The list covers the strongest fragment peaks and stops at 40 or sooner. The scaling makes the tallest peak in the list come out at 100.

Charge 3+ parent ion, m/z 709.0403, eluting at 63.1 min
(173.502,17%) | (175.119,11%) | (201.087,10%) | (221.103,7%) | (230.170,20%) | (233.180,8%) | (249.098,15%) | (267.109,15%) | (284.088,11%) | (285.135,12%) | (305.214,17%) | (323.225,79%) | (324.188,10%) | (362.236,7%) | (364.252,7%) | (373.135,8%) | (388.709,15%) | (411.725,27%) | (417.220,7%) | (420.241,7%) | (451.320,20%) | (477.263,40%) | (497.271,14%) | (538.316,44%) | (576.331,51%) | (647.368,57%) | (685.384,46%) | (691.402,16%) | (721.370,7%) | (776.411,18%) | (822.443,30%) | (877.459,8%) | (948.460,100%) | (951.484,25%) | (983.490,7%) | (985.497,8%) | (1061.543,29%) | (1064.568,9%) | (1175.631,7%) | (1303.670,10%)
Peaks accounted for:
451.320 y1 +K(tmtpro)
685.384 y3 +SM(ox)
822.443 y4 +H
411.725 y4++
951.484 y5 +E
1303.670 b8
305.214 cleaved tag
Proposed sequence: (tmtpro)-LEEVNEREHSM(ox)K(tmtpro) - highly likely
Theoretical neutral mass: 2124.1130 Da | Precursor mass error: -6.6 ppm | Intensity explained: 20% | Bond coverage: 4 of 11 | Protein: Transient receptor potential cation channel subfamily M member 3 (Trpm3, A0A8I6ALW5) | Residues: 1269-1280 | Measured neutral mass: 2124.099 Da

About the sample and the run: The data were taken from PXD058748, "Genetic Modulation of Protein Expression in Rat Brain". Organism(s): Rattus norvegicus. Recorded for this sample: material: whole brain. The proteins were cleaved with trypsin. Acquisition details: instrument Orbitrap Fusion, fragmentation HCD.